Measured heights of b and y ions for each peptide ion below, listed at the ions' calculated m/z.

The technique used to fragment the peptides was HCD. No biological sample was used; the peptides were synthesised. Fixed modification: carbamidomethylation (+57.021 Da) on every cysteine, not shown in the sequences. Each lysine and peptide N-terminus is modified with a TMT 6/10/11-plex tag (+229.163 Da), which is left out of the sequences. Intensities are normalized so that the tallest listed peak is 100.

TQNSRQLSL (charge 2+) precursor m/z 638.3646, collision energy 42
  132.102 (rel. 18) = y1
  219.134 (rel. 47) = y2
  331.218 (rel. 50) = b1
  332.218 (rel. 10) = y3
  408.730 (rel. 81) = b5++
  409.230 (rel. 45) = y7++
  459.276 (rel. 73) = b2
  460.277 (rel. 15) = y4
  472.759 (rel. 27) = b6++
  473.259 (rel. 16) = y8++
  529.301 (rel. 19) = b7++
  572.817 (rel. 24) = b8++
  573.319 (rel. 100) = b3
  616.378 (rel. 13) = y5
  660.351 (rel. 48) = b4
  703.410 (rel. 13) = y6
  816.453 (rel. 18) = b5
  817.453 (rel. 19) = y7
  944.511 (rel. 3) = b6
  945.511 (rel. 21) = y8

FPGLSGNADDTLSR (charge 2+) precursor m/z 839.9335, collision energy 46
  175.119 (rel. 93) = y1
  262.151 (rel. 25) = y2
  375.235 (rel. 17) = y3
  377.239 (rel. 83) = b1
  474.291 (rel. 6) = b2
  476.283 (rel. 100) = y4
  531.313 (rel. 39) = b3
  591.310 (rel. 44) = y5
  644.397 (rel. 19) = b4
  706.337 (rel. 5) = y6
  731.429 (rel. 8) = b5
  777.374 (rel. 4) = y7
  788.450 (rel. 8) = b6
  891.417 (rel. 2) = y8
  902.493 (rel. 6) = b7
  948.438 (rel. 5) = y9
  1035.470 (rel. 4) = y10
  1088.557 (rel. 1) = b9
  1203.584 (rel. 2) = b10
  1205.576 (rel. 3) = y12
  1302.628 (rel. 5) = y13

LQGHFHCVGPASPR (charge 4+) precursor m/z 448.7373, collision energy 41
  175.119 (rel. 33) = y1
  264.150 (rel. 15) = y5++
  272.172 (rel. 27) = y2
  317.178 (rel. 8) = b6+++
  333.200 (rel. 51) = b4++
  343.254 (rel. 24) = b1
  359.204 (rel. 31) = y3
  370.522 (rel. 3) = b7+++
  406.734 (rel. 16) = b5++
  430.241 (rel. 75) = y4
  471.313 (rel. 27) = b2
  475.264 (rel. 38) = b6++
  527.294 (rel. 64) = y5
  528.334 (rel. 43) = b3
  555.279 (rel. 12) = b7++
  584.315 (rel. 55) = y6
  633.324 (rel. 3) = b9++
  665.393 (rel. 100) = b4
  683.383 (rel. 5) = y7
  812.462 (rel. 89) = b5
  843.414 (rel. 4) = y8
  949.521 (rel. 3) = b6

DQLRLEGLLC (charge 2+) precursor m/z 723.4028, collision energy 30
  179.048 (rel. 42) = y1
  292.133 (rel. 23) = y2
  345.197 (rel. 27) = b1
  428.266 (rel. 4) = b5++
  462.238 (rel. 2) = y4
  473.256 (rel. 5) = b2
  492.787 (rel. 45) = b6++
  521.298 (rel. 7) = b7++
  577.840 (rel. 42) = b8++
  586.340 (rel. 2) = b3
  634.382 (rel. 100) = b9++
  704.365 (rel. 1) = y6
  742.441 (rel. 3) = b4
  860.466 (rel. 2) = y7
  973.550 (rel. 2) = y8
  1101.609 (rel. 9) = y9
  1154.673 (rel. 7) = b8
  1267.757 (rel. 6) = b9

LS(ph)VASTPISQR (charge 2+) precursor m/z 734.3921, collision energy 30
  175.119 (rel. 56) = y1
  303.178 (rel. 8) = y2
  343.254 (rel. 100) = b1
  390.210 (rel. 23) = y3
  510.253 (rel. 29) = b2
  600.346 (rel. 55) = y5
  609.321 (rel. 9) = b3
  680.358 (rel. 35) = b4
  701.394 (rel. 28) = y6
  788.426 (rel. 39) = y7
  859.463 (rel. 62) = y8
  958.532 (rel. 68) = y9
  1078.575 (rel. 8) = b8
  1125.530 (rel. 8) = y10
  1293.665 (rel. 5) = b10

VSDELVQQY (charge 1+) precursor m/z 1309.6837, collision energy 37
  182.081 (rel. 1) = y1
  329.239 (rel. 19) = b1
  416.271 (rel. 8) = b2
  531.298 (rel. 68) = b3
  660.340 (rel. 100) = b4
  773.424 (rel. 62) = b5
  872.493 (rel. 23) = b6
  1000.551 (rel. 10) = b7
  1128.610 (rel. 2) = b8

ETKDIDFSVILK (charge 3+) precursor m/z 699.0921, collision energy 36
  359.213 (rel. 6) = b1
  376.276 (rel. 30) = y1
  409.263 (rel. 3) = b3++
  460.260 (rel. 2) = b2
  466.776 (rel. 63) = b4++
  489.360 (rel. 37) = y2
  523.318 (rel. 10) = b5++
  580.832 (rel. 100) = b6++
  602.444 (rel. 32) = y3
  654.366 (rel. 18) = b7++
  697.882 (rel. 46) = b8++
  701.512 (rel. 12) = y4
  747.416 (rel. 32) = b9++
  788.544 (rel. 14) = y5
  803.958 (rel. 19) = b10++
  818.508 (rel. 2) = y10++
  860.500 (rel. 6) = b11++
  869.032 (rel. 7) = y11++
  932.545 (rel. 4) = b4
  935.613 (rel. 29) = y6
  1045.629 (rel. 1) = b5
  1050.640 (rel. 8) = y7
  1160.656 (rel. 6) = b6
  1163.724 (rel. 10) = y8
  1278.751 (rel. 2) = y9
  1307.725 (rel. 2) = b7
  1394.757 (rel. 3) = b8
  1493.825 (rel. 3) = b9
  1606.909 (rel. 2) = b10

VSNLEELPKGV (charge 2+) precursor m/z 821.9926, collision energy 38
  329.239 (rel. 30) = b1
  416.271 (rel. 13) = b2
  530.314 (rel. 22) = b3
  532.366 (rel. 4) = y3
  629.418 (rel. 100) = y4
  643.398 (rel. 13) = b4
  734.942 (rel. 16) = b9++
  742.502 (rel. 16) = y5
  763.453 (rel. 8) = b10++
  772.440 (rel. 43) = b5
  871.545 (rel. 8) = y6
  901.483 (rel. 57) = b6
  1000.588 (rel. 7) = y7
  1014.567 (rel. 37) = b7
  1314.747 (rel. 13) = y10

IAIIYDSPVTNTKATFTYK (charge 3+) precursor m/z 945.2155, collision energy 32
  343.254 (rel. 60) = b1
  376.276 (rel. 40) = y1
  414.291 (rel. 40) = b2
  527.375 (rel. 60) = b3
  915.032 (rel. 20) = y12++
  918.550 (rel. 40) = b6
  938.053 (rel. 20) = b13++
  958.548 (rel. 100) = y13++
  959.540 (rel. 40) = y6
  1016.062 (rel. 20) = y14++
  1097.593 (rel. 40) = y15++
  1154.135 (rel. 40) = y16++
  1246.196 (rel. 20) = y18++

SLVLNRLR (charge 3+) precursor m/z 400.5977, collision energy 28
  175.119 (rel. 93) = y1
  222.656 (rel. 9) = y3++
  279.677 (rel. 9) = y4++
  288.203 (rel. 21) = y2
  317.202 (rel. 14) = b1
  336.219 (rel. 11) = y5++
  385.753 (rel. 7) = y6++
  430.286 (rel. 100) = b2
  442.295 (rel. 11) = y7++
  456.795 (rel. 79) = b6++
  513.337 (rel. 29) = b7++
  529.355 (rel. 73) = b3
  558.347 (rel. 5) = y4
  642.439 (rel. 9) = b4
  671.431 (rel. 4) = y5
  756.482 (rel. 2) = b5